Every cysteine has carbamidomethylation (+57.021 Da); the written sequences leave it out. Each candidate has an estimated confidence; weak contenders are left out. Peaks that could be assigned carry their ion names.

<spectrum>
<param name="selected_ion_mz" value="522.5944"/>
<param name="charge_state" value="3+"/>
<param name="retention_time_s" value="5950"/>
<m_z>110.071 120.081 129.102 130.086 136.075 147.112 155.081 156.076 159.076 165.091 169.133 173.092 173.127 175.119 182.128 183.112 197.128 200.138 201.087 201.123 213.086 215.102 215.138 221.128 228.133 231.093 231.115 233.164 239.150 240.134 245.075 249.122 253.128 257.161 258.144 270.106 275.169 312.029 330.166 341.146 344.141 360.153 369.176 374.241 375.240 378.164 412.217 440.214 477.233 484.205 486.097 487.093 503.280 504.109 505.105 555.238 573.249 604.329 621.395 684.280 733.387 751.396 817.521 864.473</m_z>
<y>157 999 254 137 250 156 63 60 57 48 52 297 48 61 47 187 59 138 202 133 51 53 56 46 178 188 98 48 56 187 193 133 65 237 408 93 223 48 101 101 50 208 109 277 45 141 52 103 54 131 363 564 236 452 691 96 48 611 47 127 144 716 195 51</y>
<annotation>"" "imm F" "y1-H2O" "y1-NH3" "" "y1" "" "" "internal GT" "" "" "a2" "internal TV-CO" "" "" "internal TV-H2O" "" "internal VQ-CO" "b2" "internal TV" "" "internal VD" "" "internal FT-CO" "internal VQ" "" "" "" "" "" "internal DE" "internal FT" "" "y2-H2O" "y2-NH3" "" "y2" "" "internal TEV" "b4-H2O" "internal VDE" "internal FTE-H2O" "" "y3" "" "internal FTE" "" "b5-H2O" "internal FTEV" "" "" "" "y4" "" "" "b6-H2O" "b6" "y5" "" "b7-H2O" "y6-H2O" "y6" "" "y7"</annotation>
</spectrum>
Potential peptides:
1) AEGTVDEIFTEVQK 99%
Modifications: none; Formula: C68H108N16O26; Calculated monoisotopic mass: 1564.7621 Da; Intensity explained: 62%; Bonds covered: 9 of 13; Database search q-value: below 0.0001; Source protein: adenylate kinase (MEDL_5141, A0A8S3Q6C8); Position in protein: 432-445; Species: Mytilus edulis; Measured neutral mass: 1564.761 Da

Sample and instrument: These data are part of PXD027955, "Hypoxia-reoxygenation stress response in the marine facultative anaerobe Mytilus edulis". Taxonomy: Mytilus edulis. Cleaved with trypsin. Measurements were performed with Q Exactive as the instrument.